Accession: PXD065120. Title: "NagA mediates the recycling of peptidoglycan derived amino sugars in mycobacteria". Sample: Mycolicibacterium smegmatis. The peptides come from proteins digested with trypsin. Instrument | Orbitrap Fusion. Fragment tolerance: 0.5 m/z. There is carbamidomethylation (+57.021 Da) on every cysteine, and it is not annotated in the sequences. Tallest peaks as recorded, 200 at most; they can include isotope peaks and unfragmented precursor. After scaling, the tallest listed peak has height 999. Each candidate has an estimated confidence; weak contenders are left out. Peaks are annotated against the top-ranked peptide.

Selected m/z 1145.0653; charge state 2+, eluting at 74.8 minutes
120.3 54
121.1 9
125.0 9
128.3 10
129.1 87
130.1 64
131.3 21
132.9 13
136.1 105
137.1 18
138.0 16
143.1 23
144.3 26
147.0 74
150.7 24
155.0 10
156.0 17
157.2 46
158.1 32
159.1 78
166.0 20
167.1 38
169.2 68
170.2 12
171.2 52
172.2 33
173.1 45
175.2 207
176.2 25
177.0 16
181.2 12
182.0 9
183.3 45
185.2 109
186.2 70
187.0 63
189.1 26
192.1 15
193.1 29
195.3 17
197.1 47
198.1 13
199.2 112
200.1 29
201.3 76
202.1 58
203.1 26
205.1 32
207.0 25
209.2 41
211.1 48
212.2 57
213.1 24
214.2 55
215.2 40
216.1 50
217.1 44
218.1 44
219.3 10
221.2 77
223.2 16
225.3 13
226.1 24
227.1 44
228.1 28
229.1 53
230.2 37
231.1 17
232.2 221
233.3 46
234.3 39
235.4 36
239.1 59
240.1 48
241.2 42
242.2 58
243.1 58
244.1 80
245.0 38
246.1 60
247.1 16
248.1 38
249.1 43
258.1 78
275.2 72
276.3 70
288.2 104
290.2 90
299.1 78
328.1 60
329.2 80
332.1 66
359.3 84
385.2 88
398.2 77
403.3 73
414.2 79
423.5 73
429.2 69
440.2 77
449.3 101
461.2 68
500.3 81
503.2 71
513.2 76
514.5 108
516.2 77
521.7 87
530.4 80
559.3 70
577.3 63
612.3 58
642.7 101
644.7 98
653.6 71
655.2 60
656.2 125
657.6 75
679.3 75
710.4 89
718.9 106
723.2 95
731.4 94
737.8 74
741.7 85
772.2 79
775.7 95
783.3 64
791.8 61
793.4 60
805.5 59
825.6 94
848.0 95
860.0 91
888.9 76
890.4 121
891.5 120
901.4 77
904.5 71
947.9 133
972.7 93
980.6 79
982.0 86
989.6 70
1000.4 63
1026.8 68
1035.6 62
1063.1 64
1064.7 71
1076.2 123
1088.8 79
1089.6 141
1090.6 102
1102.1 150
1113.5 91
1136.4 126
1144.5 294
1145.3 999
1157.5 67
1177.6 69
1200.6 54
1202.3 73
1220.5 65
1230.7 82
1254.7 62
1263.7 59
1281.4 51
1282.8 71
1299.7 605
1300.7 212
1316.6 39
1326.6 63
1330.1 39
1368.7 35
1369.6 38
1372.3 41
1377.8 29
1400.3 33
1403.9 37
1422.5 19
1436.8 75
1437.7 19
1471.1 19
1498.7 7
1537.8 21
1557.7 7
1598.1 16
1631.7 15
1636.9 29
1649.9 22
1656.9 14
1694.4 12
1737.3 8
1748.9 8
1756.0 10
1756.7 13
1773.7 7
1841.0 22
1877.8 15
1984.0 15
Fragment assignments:
  175.2 y1 +R
  232.2 y2 +G
  890.4 y8
  1089.6 y10 +AQ
  1299.7 y12 +PI
  1436.8 y13 +H
  718.9 y13^2
  1537.8 y14 +T
  1636.9 y15 +V
  1841.0 y17 +FG
  249.1 b2 +FT
  449.3 b4 +EA
  1200.6 b11
  157.2 y1-H2O
  214.2 y2-H2O
  500.3 y4-NH3
  221.2 a2
  1136.4 prec-H2O^2
  159.1 imm(W)
  1090.6 y10+i
  1300.7 y12+i
  1437.7 y13+i
Best candidate: FTEAFGVTHPIAQGGMQWVGR
Estimated confidence: fairly high
Other candidates: -
Modifications: none
Matched intensity: 19%
Bond coverage: 10 of 20
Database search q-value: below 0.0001
Protein: 2-nitropropane dioxygenase NPD (MSMEI_5048, I7G701)
Position in protein: 7-27
Protein's organism: Mycolicibacterium smegmatis